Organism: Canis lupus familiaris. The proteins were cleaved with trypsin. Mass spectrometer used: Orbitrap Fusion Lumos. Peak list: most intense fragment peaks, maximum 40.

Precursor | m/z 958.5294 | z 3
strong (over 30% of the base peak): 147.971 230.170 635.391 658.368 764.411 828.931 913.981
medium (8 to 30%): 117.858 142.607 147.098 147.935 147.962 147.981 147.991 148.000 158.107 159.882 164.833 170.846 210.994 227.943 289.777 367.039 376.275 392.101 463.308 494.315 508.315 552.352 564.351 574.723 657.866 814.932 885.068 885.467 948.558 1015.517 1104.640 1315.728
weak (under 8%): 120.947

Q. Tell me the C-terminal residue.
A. K, that is, lysine.

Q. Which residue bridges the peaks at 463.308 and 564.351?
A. gap=101.043; residue=threonine (T); residue mass=101.048

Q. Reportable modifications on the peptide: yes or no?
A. Yes, the peptide bears a TMT 6/10/11-plex tag on the N-terminus, a TMT 6/10/11-plex tag on K3 and a TMT 6/10/11-plex tag on K21.

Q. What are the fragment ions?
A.
230.17 → cleaved tag
376.28 → y1
463.31 → y2
508.32 → b5^2
564.35 → y3
635.39 → y4
658.37 → b8^2
764.41 → b10^2
828.93 → b11^2
885.47 → b12^2
913.98 → b13^2
948.56 → y7
1104.64 → y9
1315.73 → b8

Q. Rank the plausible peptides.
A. [+229.1629]-AVK[+229.1629]EEGQDPDEIGVALEATSK[+229.1629] - firm, 99%